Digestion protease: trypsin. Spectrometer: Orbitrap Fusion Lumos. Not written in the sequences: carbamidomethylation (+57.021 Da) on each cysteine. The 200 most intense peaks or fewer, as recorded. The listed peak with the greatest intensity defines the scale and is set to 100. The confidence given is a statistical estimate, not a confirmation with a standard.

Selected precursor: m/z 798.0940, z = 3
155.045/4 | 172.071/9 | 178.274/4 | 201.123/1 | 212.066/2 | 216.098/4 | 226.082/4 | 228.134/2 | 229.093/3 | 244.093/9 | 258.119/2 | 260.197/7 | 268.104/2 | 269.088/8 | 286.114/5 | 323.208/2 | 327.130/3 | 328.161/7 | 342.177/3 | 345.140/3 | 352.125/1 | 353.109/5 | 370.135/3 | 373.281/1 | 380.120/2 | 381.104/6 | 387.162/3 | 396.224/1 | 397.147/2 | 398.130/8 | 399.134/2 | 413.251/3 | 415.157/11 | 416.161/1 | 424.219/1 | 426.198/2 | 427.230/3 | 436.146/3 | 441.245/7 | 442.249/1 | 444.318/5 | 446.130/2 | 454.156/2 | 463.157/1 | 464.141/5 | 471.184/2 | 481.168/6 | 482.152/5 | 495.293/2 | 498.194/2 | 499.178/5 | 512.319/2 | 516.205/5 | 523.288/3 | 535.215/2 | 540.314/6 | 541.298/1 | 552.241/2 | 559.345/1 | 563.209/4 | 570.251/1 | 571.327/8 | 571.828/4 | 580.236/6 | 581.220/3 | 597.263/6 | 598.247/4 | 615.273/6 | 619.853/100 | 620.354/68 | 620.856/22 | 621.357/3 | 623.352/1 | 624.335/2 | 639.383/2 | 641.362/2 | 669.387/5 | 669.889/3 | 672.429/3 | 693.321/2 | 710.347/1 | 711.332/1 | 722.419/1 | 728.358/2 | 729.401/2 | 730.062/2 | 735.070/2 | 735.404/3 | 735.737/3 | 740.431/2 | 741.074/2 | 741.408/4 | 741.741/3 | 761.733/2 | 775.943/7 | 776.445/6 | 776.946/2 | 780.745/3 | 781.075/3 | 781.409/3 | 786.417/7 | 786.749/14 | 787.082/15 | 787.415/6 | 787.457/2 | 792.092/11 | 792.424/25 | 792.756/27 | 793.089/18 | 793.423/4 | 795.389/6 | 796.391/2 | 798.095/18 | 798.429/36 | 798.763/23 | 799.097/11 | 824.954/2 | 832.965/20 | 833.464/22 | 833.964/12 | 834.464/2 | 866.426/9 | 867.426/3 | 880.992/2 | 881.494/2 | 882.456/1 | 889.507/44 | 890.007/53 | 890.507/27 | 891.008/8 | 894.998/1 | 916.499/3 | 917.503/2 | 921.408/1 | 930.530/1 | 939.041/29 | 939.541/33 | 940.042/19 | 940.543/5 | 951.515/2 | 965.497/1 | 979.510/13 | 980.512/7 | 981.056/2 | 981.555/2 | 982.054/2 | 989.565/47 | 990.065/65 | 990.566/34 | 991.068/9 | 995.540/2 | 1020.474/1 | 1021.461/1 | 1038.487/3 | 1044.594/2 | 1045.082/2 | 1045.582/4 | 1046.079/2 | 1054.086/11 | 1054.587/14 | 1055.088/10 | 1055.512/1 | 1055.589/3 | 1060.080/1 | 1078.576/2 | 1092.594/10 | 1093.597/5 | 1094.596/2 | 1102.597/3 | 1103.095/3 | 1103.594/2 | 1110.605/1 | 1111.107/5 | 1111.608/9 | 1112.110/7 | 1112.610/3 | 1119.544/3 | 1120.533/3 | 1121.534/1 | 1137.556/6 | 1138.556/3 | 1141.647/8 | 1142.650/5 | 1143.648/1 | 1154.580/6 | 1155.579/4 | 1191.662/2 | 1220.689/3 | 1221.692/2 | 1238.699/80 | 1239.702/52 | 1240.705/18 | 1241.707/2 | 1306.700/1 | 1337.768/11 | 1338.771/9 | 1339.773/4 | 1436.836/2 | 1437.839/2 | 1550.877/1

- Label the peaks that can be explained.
  260.197 y2+, 373.281 y3+, 444.318 y4+, 559.345 y5+, 672.429 y6+, 787.457 y7+, 916.499 y8+, 1044.594 y9+, 1141.647 y10+, 571.327 y10++, 1238.699 y11+, 619.853 y11++, 1337.768 y12+, 669.387 y12++, 1436.836 y13+, 1550.877 y14+, 775.943 y14++, 832.965 y15++, 889.507 y16++, 939.041 y17++, 989.565 y18++, 1054.086 y19++, 1111.107 y20++, 741.074 y20+++, 172.071 b2+, 286.114 b3+, 415.157 b4+, 516.205 b5+, 615.273 b6+, 728.358 b7+, 1055.512 b10+, 1154.580 b11+, 1220.689 y11-H2O+, 880.992 y16-NH3++, 930.530 y17-NH3++, 981.056 y18-NH3++, 1045.082 y19-H2O++, 1045.582 y19-NH3++, 1102.597 y20-NH3++, 155.045 b2-NH3+, 268.104 b3-H2O+, 269.088 b3-NH3+, 397.147 b4-H2O+, 398.130 b4-NH3+, 498.194 b5-H2O+, 499.178 b5-NH3+, 597.263 b6-H2O+, 598.247 b6-NH3+, 710.347 b7-H2O+, 711.332 b7-NH3+, 1038.487 b10-NH3+, 1137.556 b11-NH3+, 258.119 a3+, 387.162 a4+, 792.092 precursor-H2O+++, 792.424 precursor-NH3+++, 798.095 precursor+++, 201.123 internal TV, 216.098 internal NE-CO, 226.082 internal NE-H2O, 228.134 internal LN, 229.093 internal NN, 244.093 internal NE, 323.208 internal PPK, 327.130 internal NET-H2O, 328.161 internal NNV, 342.177 internal LNN, 345.140 internal NET, 427.230 internal NNVV, 441.245 internal VLNN, 399.134 b4-NH3+ 13C, 416.161 b4+ 13C, 442.249 internal VLNN 13C, 571.828 y10++ 13C, 620.354 y11++ 13C, 620.856 y11++ 13C2, 621.357 y11++ 13C3, 669.889 y12++ 13C, 741.408 y20+++ 13C, 741.741 y20+++ 13C2, 776.445 y14++ 13C, 776.946 y14++ 13C2, 792.756 precursor-NH3+++ 13C, 793.089 precursor-NH3+++ 13C2, 793.423 precursor-NH3+++ 13C3, 798.429 precursor+++ 13C, 798.763 precursor+++ 13C2, 799.097 precursor+++ 13C3, 833.464 y15++ 13C, 833.964 y15++ 13C2, 834.464 y15++ 13C3, 881.494 y16-NH3++ 13C, 890.007 y16++ 13C, 890.507 y16++ 13C2, 891.008 y16++ 13C3, 917.503 y8+ 13C, 939.541 y17++ 13C, 940.042 y17++ 13C2, 940.543 y17++ 13C3, 981.555 y18-NH3++ 13C, 982.054 y18-NH3++ 13C2, 990.065 y18++ 13C, 990.566 y18++ 13C2, 991.068 y18++ 13C3, 1046.079 y19-NH3++ 13C, 1054.587 y19++ 13C, 1055.088 y19++ 13C2, 1055.589 y19++ 13C3, 1103.095 y20-NH3++ 13C, 1103.594 y20-NH3++ 13C2, 1111.608 y20++ 13C, 1112.110 y20++ 13C2, 1112.610 y20++ 13C3, 1138.556 b11-NH3+ 13C, 1142.650 y10+ 13C, 1143.648 y10+ 13C2, 1155.579 b11+ 13C, 1221.692 y11-H2O+ 13C, 1239.702 y11+ 13C, 1240.705 y11+ 13C2, 1241.707 y11+ 13C3, 1338.771 y12+ 13C, 1339.773 y12+ 13C2, 1437.839 y13+ 13C

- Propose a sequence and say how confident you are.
  GNNETVLNNVVPPKEDLDALLK
Confidence: 99%
Other possibilities: none in contention